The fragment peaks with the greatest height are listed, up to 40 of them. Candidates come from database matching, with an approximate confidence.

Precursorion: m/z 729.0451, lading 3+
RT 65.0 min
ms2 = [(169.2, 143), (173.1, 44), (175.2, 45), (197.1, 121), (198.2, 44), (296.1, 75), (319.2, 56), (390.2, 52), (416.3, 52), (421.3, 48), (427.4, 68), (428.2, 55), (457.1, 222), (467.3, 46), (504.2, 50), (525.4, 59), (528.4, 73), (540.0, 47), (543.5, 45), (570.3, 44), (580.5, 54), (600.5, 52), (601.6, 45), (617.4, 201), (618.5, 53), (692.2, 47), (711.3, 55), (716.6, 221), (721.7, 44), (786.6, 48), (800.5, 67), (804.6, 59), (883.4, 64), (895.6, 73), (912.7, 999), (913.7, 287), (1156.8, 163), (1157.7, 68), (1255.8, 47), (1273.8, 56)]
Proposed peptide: LGGQTASGQTADSVPVVLNASGR
Posterior probability: 90%
PTMs: none
Calculated monoisotopic mass: 2184.1135 Da
Precursor mass error: -0.0 ppm
Matched intensity: 68%
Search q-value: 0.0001
Source protein: DNA topoisomerase 1 (topA, Q9RUL0)
Position in protein: 468-490
Species: Deinococcus radiodurans
Measured neutral mass: 2184.113 Da
Fragment assignments: y9 (912.7) | y9 M+1 (913.7) | y9²⁺ or b5 (457.1) | y7 (716.6) | y6 (617.4) | b13-H2O (1156.8) | b6 (528.4) | y9-NH3 (895.6) | b13-H2O M+1 (1157.7) | b9 (800.5) | y3 (319.2) | b14 (1273.8) | y6 M+1 (618.5) | y4 (390.2) | y6-NH3 (600.5) | y5 (504.2) | b14-H2O (1255.8) | y1 (175.2)

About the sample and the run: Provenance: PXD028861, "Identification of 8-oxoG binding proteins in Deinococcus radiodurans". Sample organism: Deinococcus radiodurans R1 = ATCC 13939 = DSM 20539. Conditions of this sample: strain: R1 (ATCC 13939); material: whole-cell lysate; genotype: wild type; treatment: 8-oxoG-modified RNA bait; medium: TGY; time: harvested at OD600 0.8; extract: RNA affinity pull-down eluate. Protein digestion was performed with trypsin. The method of fragmentation was HCD. Fragment m/z values are accurate only to about 0.5.